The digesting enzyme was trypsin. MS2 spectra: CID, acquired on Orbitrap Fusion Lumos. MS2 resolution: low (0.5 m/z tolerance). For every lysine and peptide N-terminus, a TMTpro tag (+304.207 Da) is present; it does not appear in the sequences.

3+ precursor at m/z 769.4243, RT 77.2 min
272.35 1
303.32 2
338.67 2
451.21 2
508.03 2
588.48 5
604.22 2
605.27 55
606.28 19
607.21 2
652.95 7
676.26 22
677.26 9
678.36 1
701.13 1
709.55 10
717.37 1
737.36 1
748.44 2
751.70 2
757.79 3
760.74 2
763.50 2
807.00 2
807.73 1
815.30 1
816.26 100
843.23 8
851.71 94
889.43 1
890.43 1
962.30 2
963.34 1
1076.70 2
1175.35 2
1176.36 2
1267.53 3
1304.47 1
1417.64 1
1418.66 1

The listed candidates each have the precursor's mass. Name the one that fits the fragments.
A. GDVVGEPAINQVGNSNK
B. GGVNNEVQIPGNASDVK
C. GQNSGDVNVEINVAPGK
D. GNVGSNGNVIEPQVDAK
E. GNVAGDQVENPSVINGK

C
Series b and y, matched ions: 2 for A, 1 for B, 15 for C, 3 for D and 2 for E.

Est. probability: 99%
Assignments:
* 303.32 = y3++
* 338.67 = y4++
* 508.03 = y2+
* 604.22 = b3+
* 605.27 = y3+
* 606.28 = y3+ M+1
* 652.95 = b10++
* 676.26 = y4+
* 677.26 = y4+ M+1
* 709.55 = b11++
* 807.00 = b13-H2O++
* 816.26 = b13++
* 851.71 = y14++ or b14++
* 962.30 = b7+
* 963.34 = b7+ M+1
* 1304.47 = b10+
* 1417.64 = b11+
* 1418.66 = b11+ M+1